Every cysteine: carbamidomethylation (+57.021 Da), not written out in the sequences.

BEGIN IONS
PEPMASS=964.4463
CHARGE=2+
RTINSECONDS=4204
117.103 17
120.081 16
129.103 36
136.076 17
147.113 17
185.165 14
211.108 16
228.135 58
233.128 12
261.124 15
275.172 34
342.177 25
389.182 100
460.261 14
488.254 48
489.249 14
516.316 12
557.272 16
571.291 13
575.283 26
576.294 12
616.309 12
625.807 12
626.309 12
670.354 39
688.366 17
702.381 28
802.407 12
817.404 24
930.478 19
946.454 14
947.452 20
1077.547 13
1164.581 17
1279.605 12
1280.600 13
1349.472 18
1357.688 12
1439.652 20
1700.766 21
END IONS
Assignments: y(2) +KQ = 275.172; y(4) +LQ = 516.316; y(6) +GE = 702.381; y(7) +D = 817.404; y(8) +L = 930.478; y(9) +F = 1077.547; y(10) +S = 1164.581; y(11) +D = 1279.605; y(12) +C = 1439.652; y(14) +NF = 1700.766; b(2) +VQ = 228.135; b(3) +N = 342.177; b(4) +F = 489.249; b(2)-NH3 = 211.108; Imm-F = 120.081; y(11) M+1 = 1280.600
Ranked matches:
* VQNFCDSFLDGELQKQ 99%
Calculated mass: 1926.8782 Da
Error: -0.1 ppm
Matched intensity: 39%
Protein: Endoplasmic reticulum resident protein 27 isoform X1 (erp27, A0AC58JSX4)
Organism: Danio rerio
Peptide ends: one end was not made by the enzyme
Stretches of unproven order: V1-Q2, G11-E12, L13-Q14, K15-Q16

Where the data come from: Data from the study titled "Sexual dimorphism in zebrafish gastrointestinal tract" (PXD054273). The sample material stems from Danio rerio. Recorded for this sample: material: gastrointestinal tract. The digestion used trypsin. Tandem mass spectra were obtained on Q Exactive HF by means of HCD fragmentation.